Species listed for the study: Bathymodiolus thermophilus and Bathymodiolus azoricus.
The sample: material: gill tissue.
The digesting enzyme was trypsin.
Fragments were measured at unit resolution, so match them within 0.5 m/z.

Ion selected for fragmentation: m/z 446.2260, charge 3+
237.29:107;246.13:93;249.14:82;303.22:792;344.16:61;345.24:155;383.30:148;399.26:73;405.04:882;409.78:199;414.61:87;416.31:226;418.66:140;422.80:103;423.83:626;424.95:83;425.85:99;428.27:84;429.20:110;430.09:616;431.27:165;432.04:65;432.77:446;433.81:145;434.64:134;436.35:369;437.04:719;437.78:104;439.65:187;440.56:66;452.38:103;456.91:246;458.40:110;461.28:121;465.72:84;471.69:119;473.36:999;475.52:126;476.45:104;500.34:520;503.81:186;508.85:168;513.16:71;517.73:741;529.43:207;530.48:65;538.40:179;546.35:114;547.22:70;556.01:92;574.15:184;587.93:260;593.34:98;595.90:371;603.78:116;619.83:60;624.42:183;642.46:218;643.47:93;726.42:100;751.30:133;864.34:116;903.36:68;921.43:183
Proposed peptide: AGDYWGTIGLGAR (0.99)
Modifications: none
Elemental formula: C60H89N17O18
Monoisotopic mass: 1335.6571 Da
Mass error: -0.7 ppm
Explained intensity: 37%
Precursor neutral mass: 1335.656 Da
Stretches of unproven order: A1-Y4, A12-R13
Ions assigned:
| m/z | ion |
|---|---|
| 246.13 | y2 |
| 303.22 | y3 |
| 416.31 | y4 |
| 473.36 | y5 |
| 237.29 | y5++ |
| 344.16 | y7++ |
| 465.72 | y9++ |
| 593.34 | b5 |
| 751.30 | b7 |
| 864.34 | b8 |
| 432.77 | b8++ |
| 921.43 | b9 |
| 461.28 | b9++ |
| 517.73 | b10++ |
| 546.35 | b11++ |
| 399.26 | y4-NH3 |
| 423.83 | b8-H2O++ |
| 903.36 | b9-H2O |